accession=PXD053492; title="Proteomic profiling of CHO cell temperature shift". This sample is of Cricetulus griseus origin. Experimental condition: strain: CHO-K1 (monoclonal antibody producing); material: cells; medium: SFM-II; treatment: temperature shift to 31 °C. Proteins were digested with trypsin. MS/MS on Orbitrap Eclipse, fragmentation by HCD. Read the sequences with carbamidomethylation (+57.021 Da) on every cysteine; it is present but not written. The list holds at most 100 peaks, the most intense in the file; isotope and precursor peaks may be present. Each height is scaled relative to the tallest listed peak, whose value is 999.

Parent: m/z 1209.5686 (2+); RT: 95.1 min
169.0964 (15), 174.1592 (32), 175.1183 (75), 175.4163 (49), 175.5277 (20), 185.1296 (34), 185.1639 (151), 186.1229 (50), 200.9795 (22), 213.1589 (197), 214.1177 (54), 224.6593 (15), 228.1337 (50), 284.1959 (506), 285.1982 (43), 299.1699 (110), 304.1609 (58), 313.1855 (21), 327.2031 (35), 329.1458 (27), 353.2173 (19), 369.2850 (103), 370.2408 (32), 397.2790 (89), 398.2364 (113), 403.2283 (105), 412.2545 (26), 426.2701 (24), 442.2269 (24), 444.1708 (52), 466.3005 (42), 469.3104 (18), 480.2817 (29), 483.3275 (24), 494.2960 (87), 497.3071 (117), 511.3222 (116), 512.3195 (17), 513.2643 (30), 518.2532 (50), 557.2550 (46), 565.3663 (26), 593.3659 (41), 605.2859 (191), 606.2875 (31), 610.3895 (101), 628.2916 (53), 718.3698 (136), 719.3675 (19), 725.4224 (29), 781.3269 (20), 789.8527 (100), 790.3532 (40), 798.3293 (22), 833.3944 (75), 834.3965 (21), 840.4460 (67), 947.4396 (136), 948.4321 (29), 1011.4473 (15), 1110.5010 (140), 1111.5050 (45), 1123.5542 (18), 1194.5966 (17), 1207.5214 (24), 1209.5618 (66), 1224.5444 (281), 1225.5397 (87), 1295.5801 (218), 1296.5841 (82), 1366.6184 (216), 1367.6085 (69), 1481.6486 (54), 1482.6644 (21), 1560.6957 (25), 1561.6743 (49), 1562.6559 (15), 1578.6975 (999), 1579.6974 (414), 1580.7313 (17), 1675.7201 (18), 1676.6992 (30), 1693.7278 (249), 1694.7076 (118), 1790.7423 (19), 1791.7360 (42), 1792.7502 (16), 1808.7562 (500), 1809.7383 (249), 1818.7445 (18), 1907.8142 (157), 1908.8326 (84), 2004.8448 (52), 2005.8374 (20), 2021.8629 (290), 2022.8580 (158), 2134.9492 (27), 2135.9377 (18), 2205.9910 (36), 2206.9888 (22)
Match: VIAINVDDPDAANYNDISDVER
Est. probability: 99%
Molecular formula: C102H160N28O40
Precursor mass error: -5.0 ppm
Cleavages seen: 20 of 21
Precursor neutral mass: 2417.123 Da
Peak assignments: y1 at 175.1183 | internal IA at 185.1296 | a2 at 185.1639 | internal NV-CO at 186.1229 | b2 at 213.1589 | internal NV at 214.1177 | internal IN at 228.1337 | b3 at 284.1959 | b3 M+1 at 285.1982 | internal AIN at 299.1699 | y2 at 304.1609 | internal INV at 327.2031 | internal NVD at 329.1458 | a4 at 369.2850 | b4 at 397.2790 | internal AINV at 398.2364 | y3 at 403.2283 | internal IAIN at 412.2545 | internal INVD at 442.2269 | internal NVDD at 444.1708 | a5 at 483.3275 | b5-NH3 at 494.2960 | b5 at 511.3222 | y4 at 518.2532 | b6-NH3 at 593.3659 | y5 at 605.2859 | y5 M+1 at 606.2875 | b6 at 610.3895 | y6 at 718.3698 | y6 M+1 at 719.3675 | b7 at 725.4224 | y14²⁺ at 789.8527 | y14²⁺ M+1 at 790.3532 | y7 at 833.3944 | y7 M+1 at 834.3965 | b8 at 840.4460 | y8 at 947.4396 | y9 at 1110.5010 | y9 M+1 at 1111.5050 | b11 at 1123.5542 | b12 at 1194.5966 | y10-NH3 at 1207.5214 | y10 at 1224.5444 | y10 M+1 at 1225.5397 | y11 at 1295.5801 | y11 M+1 at 1296.5841 | y12 at 1366.6184 | y13 at 1481.6486 | y13 M+1 at 1482.6644 | y14-H2O at 1560.6957 | y14-NH3 at 1561.6743 | y14 at 1578.6975 | y14 M+1 at 1579.6974 | y15-H2O at 1675.7201 | y15-NH3 at 1676.6992 | y15 at 1693.7278 | y16-H2O at 1790.7423 | y16-NH3 at 1791.7360 | y16-NH3 M+1 at 1792.7502 | y16 at 1808.7562 | y17 at 1907.8142 | y17 M+1 at 1908.8326 | y18-NH3 at 2004.8448 | y18-NH3 M+1 at 2005.8374 | y18 at 2021.8629 | y18 M+1 at 2022.8580 | y19 at 2134.9492 | y19 M+1 at 2135.9377 | y20 at 2205.9910 | y20 M+1 at 2206.9888